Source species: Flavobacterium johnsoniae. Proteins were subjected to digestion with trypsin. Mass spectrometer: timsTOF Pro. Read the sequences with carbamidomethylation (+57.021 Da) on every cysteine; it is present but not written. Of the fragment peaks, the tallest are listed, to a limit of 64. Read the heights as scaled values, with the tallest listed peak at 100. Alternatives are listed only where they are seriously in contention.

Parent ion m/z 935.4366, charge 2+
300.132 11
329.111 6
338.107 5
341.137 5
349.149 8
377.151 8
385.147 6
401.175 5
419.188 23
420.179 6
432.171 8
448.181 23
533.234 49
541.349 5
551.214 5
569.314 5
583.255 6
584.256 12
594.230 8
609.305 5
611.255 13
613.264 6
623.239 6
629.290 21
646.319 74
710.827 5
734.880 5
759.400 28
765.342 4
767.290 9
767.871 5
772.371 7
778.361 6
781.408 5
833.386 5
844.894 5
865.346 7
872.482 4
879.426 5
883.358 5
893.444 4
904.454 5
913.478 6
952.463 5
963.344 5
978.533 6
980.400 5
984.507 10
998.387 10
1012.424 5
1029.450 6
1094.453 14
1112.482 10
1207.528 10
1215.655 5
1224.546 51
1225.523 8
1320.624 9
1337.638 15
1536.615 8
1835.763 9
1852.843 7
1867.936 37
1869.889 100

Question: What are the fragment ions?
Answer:
419.19	y4
533.23	y5
646.32	y6
759.40	y7
872.48	y8
377.15	b3
448.18	b4
611.26	b5
883.36	b8
998.39	b9
1224.55	b11
1337.64	b12
300.13	y3-H2O
401.18	y4-H2O
629.29	y6-NH3
594.23	b5-NH3
865.35	b8-H2O
1094.45	b10-NH3
1207.53	b11-NH3
1320.62	b12-NH3
349.15	a3
583.26	a5

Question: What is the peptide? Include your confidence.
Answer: FDNAYGTNDLILNTQGN
Confidence: 0.99
Could also be: none in contention

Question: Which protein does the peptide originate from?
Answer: Copper-binding protein MbnP-like domain-containing protein (SAMN05444388_102587, A0A1M5JL08), residues 39 to 55.